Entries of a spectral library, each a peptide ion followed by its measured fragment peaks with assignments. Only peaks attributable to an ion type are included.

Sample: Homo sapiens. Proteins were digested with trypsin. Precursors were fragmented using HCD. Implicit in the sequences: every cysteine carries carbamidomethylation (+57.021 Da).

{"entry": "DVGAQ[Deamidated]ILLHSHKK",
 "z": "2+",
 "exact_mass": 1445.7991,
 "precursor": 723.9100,
 "peaks": [[129.066, 10, "internal GA"], [129.102, 14, "y1-H2O"], [130.087, 6, "y1-NH3"], [147.113, 12, "y1"], [187.108, 100, "a2"], [215.103, 43, "b2"], [225.098, 11, "internal HS"], [258.108, 25, "internal GAQ[Deamidated]"], [266.160, 18, "internal HK"], [272.124, 71, "b3"], [275.207, 20, "y2"], [315.166, 6, "a4"], [343.163, 30, "b4"], [353.191, 12, "internal SHK"], [371.194, 18, "internal GAQ[Deamidated]I"], [412.267, 22, "y3"], [472.203, 34, "b5"], [488.307, 5, "y8++"], [490.252, 14, "internal HSHK"], [499.301, 41, "y4"], [552.829, 11, "y9++"], [588.346, 16, "y10++"], [607.859, 6, "y11-H2O++"], [616.860, 51, "y11++"], [618.354, 6, "y5-H2O"], [636.360, 58, "y5"], [650.852, 24, "b12++"], [666.397, 16, "y12++"], [666.898, 16, "y12++ iso1"], [698.364, 6, "b7"], [714.910, 24, "precursor-H2O++"], [715.397, 24, "precursor-NH3++"], [749.441, 51, "y6"], [862.526, 66, "y7"], [948.519, 13, "b9"], [975.605, 48, "y8"], [1086.628, 16, "y9-H2O"], [1104.654, 38, "y9"], [1175.713, 6, "y10"], [1232.716, 40, "y11"]]}
Posterior probability: 0.99

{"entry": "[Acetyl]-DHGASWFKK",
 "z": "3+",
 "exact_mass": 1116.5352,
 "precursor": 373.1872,
 "peaks": [[110.072, 21, "imm(H)"], [120.081, 43, "imm(F)"], [129.102, 100, "y1-H2O"], [130.086, 31, "y1-NH3"], [147.113, 34, "y1"], [159.092, 87, "imm(W)"], [211.641, 11, "y3++"], [275.207, 18, "y2"], [277.093, 23, "b2-H2O"], [295.104, 9, "b2"], [320.840, 29, "y8+++"], [334.115, 18, "b3-H2O"], [348.200, 7, "y5++"], [352.125, 7, "b3"], [367.182, 27, "precursor-H2O+++"], [405.151, 18, "b4-H2O"], [412.226, 16, "y7++"], [422.276, 45, "y3"], [423.161, 12, "b4"], [486.220, 7, "b8++"], [492.183, 18, "b5-H2O"], [510.194, 8, "b5"], [608.356, 9, "y4"], [695.385, 12, "y5"]]}
Posterior probability: 0.99

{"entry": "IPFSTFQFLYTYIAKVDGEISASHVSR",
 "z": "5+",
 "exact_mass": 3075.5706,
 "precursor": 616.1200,
 "peaks": [[120.081, 100, "imm(F)"], [136.076, 30, "imm(Y)"], [217.134, 8, "internal PF-CO"], [233.165, 22, "internal FL-CO"], [245.128, 7, "internal PF"], [249.643, 7, "y4++"], [261.160, 7, "internal FL"], [262.151, 12, "y2"], [276.134, 9, "internal FQ"], [314.150, 6, "internal PFS-H2O"], [332.161, 7, "internal PFS"], [361.221, 13, "y3"], [372.193, 14, "y7++"], [428.737, 13, "y8++"], [498.279, 15, "y4"], [521.769, 10, "y10++"], [523.618, 6, "y15+++"], [528.282, 15, "b5-H2O"], [546.293, 19, "b5"], [579.281, 7, "y11++"], [580.278, 11, "internal PFSTF"], [585.311, 26, "y5"], [628.816, 9, "y12++"], [656.349, 19, "y6"], [666.011, 7, "y18+++"], [675.352, 9, "b6-H2O"], [692.863, 10, "y13++"], [693.362, 29, "b6"], [708.335, 10, "internal PFSTFQ"], [728.382, 17, "y14++"], [743.380, 46, "y7"], [784.923, 11, "y15++"], [785.419, 13, "y15++ iso1"], [821.420, 41, "b7"], [856.465, 12, "y8"], [968.489, 19, "b8"], [989.506, 16, "y18-H2O++"], [1042.531, 8, "y10"], [1157.556, 6, "y11"]]}
Posterior probability: 0.98